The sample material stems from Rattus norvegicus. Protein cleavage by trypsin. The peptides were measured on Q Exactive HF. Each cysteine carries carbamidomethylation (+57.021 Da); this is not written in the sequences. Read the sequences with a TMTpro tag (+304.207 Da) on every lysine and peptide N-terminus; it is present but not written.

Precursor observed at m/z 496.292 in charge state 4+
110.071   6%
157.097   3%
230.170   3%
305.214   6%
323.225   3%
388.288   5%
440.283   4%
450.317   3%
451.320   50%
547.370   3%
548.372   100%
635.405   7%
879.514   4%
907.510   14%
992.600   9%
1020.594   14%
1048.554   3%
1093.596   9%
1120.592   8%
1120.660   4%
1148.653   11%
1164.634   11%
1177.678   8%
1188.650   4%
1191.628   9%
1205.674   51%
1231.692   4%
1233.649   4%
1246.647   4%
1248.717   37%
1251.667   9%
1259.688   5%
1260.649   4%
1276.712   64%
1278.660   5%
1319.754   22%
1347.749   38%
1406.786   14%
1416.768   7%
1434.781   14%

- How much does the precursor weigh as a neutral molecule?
  By the relation M = (m/z − 1.00728) × 4, M is 1981.139 Da.

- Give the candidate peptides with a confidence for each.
  RPWYIQGAASPK
Conf.: 99%
Next best: none in contention

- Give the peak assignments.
  305.214: intact tag, 451.320: y1, 548.372: y2, 635.405: y3, 879.514: a4, 907.510: b4, 992.600: a5, 1020.594: b5, 1120.660: a6, 1148.653: b6, 1177.678: a7, 1188.650: b7-NH3, 1205.674: b7, 1248.717: a8, 1259.688: b8-NH3, 1276.712: b8, 1319.754: a9, 1347.749: b9, 1406.786: y10-H2O, 1416.768: b10-H2O, 1434.781: b10

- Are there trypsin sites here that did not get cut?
  No.

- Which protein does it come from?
  Voltage-dependent calcium channel subunit alpha-2/delta-1 (Cacna2d1, P54290), residues 240 to 251.

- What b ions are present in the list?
  b4, b5, b6, b7, b8, b9 and b10.

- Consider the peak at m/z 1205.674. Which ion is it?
  At m/z 1205.674: b7, corresponding to the first 7 residues (RPWYIQG), charge 1+.